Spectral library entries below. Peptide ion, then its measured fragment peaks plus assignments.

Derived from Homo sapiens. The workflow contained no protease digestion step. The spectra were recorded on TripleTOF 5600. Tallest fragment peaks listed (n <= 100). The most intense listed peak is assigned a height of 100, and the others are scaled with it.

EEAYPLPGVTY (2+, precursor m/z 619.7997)
(72.09, 35), (74.06, 18), (74.07, 13), (84.08, 56)
(86.10, 42), (110.07, 15), (129.10, 76), (136.07, 51) immonium Y
(136.08, 18), (139.13, 89), (155.08, 12), (155.08, 31)
(155.09, 14), (155.09, 25), (165.05, 23), (165.06, 42)
(182.08, 45) y1, (182.09, 64), (226.16, 64), (226.16, 22)
(231.10, 23) a2, (237.09, 16), (239.15, 20), (243.13, 16)
(254.15, 51), (254.16, 37), (283.12, 59), (283.13, 100) y2
(283.14, 67), (312.11, 17), (312.12, 24), (312.12, 29) b3-H2O
(312.13, 12), (330.12, 17), (330.13, 54) b3, (332.16, 13)
(337.18, 29), (337.19, 17), (337.20, 15), (355.20, 13)
(355.20, 45), (365.21, 13), (365.22, 13), (427.17, 14)
(439.21, 14) y4, (447.18, 28), (447.20, 17), (475.19, 14) b4-H2O
(475.19, 12), (481.15, 24), (481.22, 27), (493.20, 12) b4
(507.27, 21), (512.23, 12), (517.17, 34), (517.19, 25)
(518.26, 15) y5-H2O, (518.27, 12), (536.26, 36), (536.27, 79)
(536.28, 29) y5, (536.29, 15), (556.25, 13), (561.28, 12)
(566.33, 13), (624.37, 13), (653.32, 12), (654.44, 13)
(663.34, 12), (685.33, 14) b6-H2O, (701.42, 14), (703.31, 19)
(703.33, 36) b6, (703.34, 22), (727.38, 12), (728.40, 18) y7-H2O
(735.48, 19), (746.34, 22), (778.45, 14), (779.38, 16)
(815.45, 15), (827.44, 16), (843.39, 15), (857.39, 20) b8
(857.42, 17), (881.48, 15), (937.45, 16), (956.47, 16) b9
(985.37, 21), (999.48, 18), (1220.58, 20), (1238.58, 22) precursor
(1239.69, 17), (1299.78, 12), (1314.52, 22), (1451.83, 19)
(1487.82, 19), (1529.85, 24), (1563.85, 19), (1910.95, 21)
Estimated probability: 0.99

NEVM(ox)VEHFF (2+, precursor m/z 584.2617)
(70.07, 45), (72.08, 40) immonium V, (84.04, 32) immonium E-H2O, (84.08, 100)
(86.10, 44), (110.07, 70) immonium H, (120.08, 47) immonium F, (129.10, 97)
(136.08, 20), (136.08, 14), (139.12, 66), (147.11, 21)
(159.09, 19), (175.08, 13), (181.06, 19), (199.08, 19)
(199.11, 19), (203.10, 18), (207.10, 14), (212.13, 20)
(212.14, 15), (216.10, 83) a2, (226.15, 20), (244.09, 67) b2
(249.09, 20), (249.10, 20), (257.14, 49), (267.11, 21)
(267.11, 20), (284.12, 21), (285.14, 38), (307.14, 18)
(326.13, 18), (343.16, 17) b3, (345.25, 14), (371.25, 14)
(413.19, 24) y6²⁺, (421.21, 19), (431.22, 15), (449.23, 19)
(450.20, 31), (451.16, 19), (490.20, 24) b4, (493.21, 15) b8-NH3²⁺
(513.21, 18), (521.23, 12), (521.26, 12), (534.24, 19)
(566.25, 31), (579.25, 27) y4, (579.27, 20), (595.23, 13)
(625.31, 20), (655.38, 14), (660.27, 15), (660.29, 13)
(661.28, 16), (678.32, 17) y5, (687.33, 13), (717.28, 14)
(731.35, 23), (751.28, 23), (752.48, 16), (783.37, 17)
(801.46, 14), (812.56, 15), (819.33, 16), (825.34, 17)
(825.36, 15) y6, (825.37, 25), (832.96, 15), (836.34, 17)
(898.39, 17), (924.42, 73) y7, (924.44, 23), (924.63, 17)
(945.55, 23), (965.24, 12), (969.41, 33), (982.66, 16)
(1063.47, 36), (1066.47, 55), (1149.56, 20), (1154.66, 17)
(1167.49, 29), (1167.52, 53) precursor, (1167.55, 89), (1167.59, 40)
(1167.60, 30), (1167.64, 17), (1270.69, 17), (1317.75, 18)
(1360.42, 22), (1393.79, 22), (1563.79, 24), (1566.05, 19)
(1651.70, 18), (1732.95, 13), (1847.90, 17), (2229.21, 14)
Estimated probability: 0.90

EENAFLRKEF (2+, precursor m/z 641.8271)
(70.07, 8), (84.07, 10), (86.10, 7), (102.06, 3)
(110.08, 4), (129.11, 7), (168.07, 5), (169.13, 9)
(171.12, 6), (199.14, 3), (227.14, 5), (229.12, 6)
(231.11, 3), (241.09, 4), (258.12, 5), (286.14, 11)
(304.18, 4), (315.12, 4), (319.16, 3), (333.16, 6)
(341.14, 3), (355.12, 15) b3-H2O, (356.19, 3), (371.24, 10)
(373.14, 7) b3, (377.21, 3), (399.18, 10), (411.21, 4)
(415.23, 4), (417.17, 3), (423.23, 4) y3, (425.17, 4)
(426.16, 9) b4-H2O, (427.25, 5), (430.25, 4), (442.28, 12)
(451.29, 5), (459.21, 3), (479.20, 5), (489.16, 4)
(501.20, 3), (527.26, 3), (536.29, 5), (545.33, 5)
(546.22, 5), (553.25, 9), (559.28, 12) b9²⁺, (568.28, 4)
(579.31, 5), (583.29, 4), (597.28, 4), (605.35, 12)
(623.33, 4), (624.29, 5), (624.36, 4), (632.28, 4)
(632.88, 7), (639.40, 4), (659.32, 4), (665.36, 4)
(674.42, 7), (688.36, 4), (692.41, 13) y5, (707.43, 11)
(717.41, 6), (743.41, 4), (745.28, 11), (749.42, 4)
(756.44, 6), (760.35, 4), (768.40, 13), (795.39, 4)
(809.34, 3), (815.37, 3), (839.47, 11) y6, (842.44, 4)
(855.44, 19), (859.49, 3), (860.46, 6), (910.52, 15) y7
(912.41, 3), (926.47, 18), (946.83, 3), (951.42, 6)
(980.44, 5), (988.52, 5) b8, (997.50, 9), (1008.52, 3)
(1024.56, 21) y8, (1029.47, 5), (1035.49, 5), (1081.49, 6)
(1100.62, 6), (1153.58, 6) y9, (1195.68, 5), (1264.61, 28)
(1282.64, 100) precursor, (1369.69, 5), (2146.16, 4), (2210.99, 4)
Estimated probability: 0.99